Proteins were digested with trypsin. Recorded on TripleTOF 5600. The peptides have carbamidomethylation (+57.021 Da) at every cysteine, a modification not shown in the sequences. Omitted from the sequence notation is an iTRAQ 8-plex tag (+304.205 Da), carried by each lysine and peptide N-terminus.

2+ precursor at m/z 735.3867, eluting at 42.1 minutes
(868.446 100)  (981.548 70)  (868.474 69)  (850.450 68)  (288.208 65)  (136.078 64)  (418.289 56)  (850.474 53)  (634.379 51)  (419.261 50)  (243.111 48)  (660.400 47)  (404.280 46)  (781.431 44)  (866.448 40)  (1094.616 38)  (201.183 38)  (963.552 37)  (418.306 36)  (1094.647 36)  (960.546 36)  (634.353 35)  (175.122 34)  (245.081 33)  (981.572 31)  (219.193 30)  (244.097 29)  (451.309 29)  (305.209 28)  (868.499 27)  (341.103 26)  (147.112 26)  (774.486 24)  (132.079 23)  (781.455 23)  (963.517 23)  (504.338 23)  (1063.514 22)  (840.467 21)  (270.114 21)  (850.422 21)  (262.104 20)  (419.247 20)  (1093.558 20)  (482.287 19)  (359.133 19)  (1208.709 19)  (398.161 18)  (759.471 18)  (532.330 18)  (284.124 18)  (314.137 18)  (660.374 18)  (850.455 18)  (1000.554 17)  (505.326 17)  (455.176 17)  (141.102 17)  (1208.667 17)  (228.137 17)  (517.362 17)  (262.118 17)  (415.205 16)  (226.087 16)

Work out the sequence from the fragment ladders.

For precursor m/z 735.3867 and charge 2+: neutral mass 1468.759 Da.

The b ions, taken from the N-terminus, build up from a proton (1.007):
b1 418.289: +417.282 = L/I with the terminal +304.21
b2 505.326: +87.037 = S
b3 634.379: +129.053 = E
b4 781.431: +147.052 = F
b5 868.474: +87.043 = S
b6 981.548: +113.074 = L/I
b7 1094.647: +113.099 = L/I
Step from the last b ion to MH+ less water: 357.11 = unidentified residues

Combined: LSEFSLL[gap 357.11]. These steps give only the mass of each gap. L is written for L/I.

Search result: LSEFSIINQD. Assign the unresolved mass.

357.11: NQD, 357.128 by calculation
Whole peptide: calculated 1468.772 Da, measured 1468.759.

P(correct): 0.99
Annotation:
ion	m/z
y2+ +QD	262.104
b1+ +L	418.289
b2+ +S	505.326
b3+ +E	634.379
b4+ +F	781.431
b5+ +S	868.474
b6+ +I	981.548
b7+ +I	1094.647
b8+ +N	1208.667
y2-H2O+	244.097
y2-NH3+	245.081
b5-H2O+	850.455
b6-H2O+	963.552
a5+	840.467
intact tag	305.209